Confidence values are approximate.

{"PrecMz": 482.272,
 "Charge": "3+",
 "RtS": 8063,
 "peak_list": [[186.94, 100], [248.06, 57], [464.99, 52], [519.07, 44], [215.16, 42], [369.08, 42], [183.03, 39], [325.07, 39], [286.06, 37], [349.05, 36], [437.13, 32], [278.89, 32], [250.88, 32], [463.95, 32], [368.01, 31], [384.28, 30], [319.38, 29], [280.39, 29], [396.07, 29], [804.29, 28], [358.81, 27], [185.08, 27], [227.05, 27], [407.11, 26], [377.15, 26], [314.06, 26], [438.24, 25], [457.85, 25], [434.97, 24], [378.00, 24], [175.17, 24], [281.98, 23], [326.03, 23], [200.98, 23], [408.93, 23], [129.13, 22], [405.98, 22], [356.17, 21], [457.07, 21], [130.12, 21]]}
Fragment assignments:
y2 +TK: 248.06
y4 +SA: 405.98
y5 +I: 519.07
y8 +GDL: 804.29
b2 +DV: 215.16
b3 +A: 286.06
b4 +K[+43.0058]: 457.07
b8^2+: 407.11
b9^2+ +L: 463.95
a2: 186.94
Best candidate: DVAK[+43.0058]ALGDLISATK
Reliability: good, 90%
Competing matches: none in contention
Mods: carbamylation on K4 | Molecular formula: C62H109N17O22 | Calculated mass: 1443.7933 Da | Share of listed intensity explained: 32% | Bonds covered: 8 of 13 | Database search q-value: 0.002 | Source protein: Talin-1 (TLN1, Q9Y490) | Protein positions: 2086-2099 | Taxon: Homo sapiens | Precursor neutral mass: 1443.794 Da

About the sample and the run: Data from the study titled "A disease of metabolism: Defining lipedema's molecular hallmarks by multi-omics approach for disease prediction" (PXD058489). The origin of the sample is Homo sapiens. Sample details: run type: fraction series; material: subcutaneous adipose tissue; fraction: gel slice 1. Enzyme: trypsin. Mass spectrometer used: Orbitrap Fusion Lumos. MS2 resolution: low (0.5 m/z tolerance).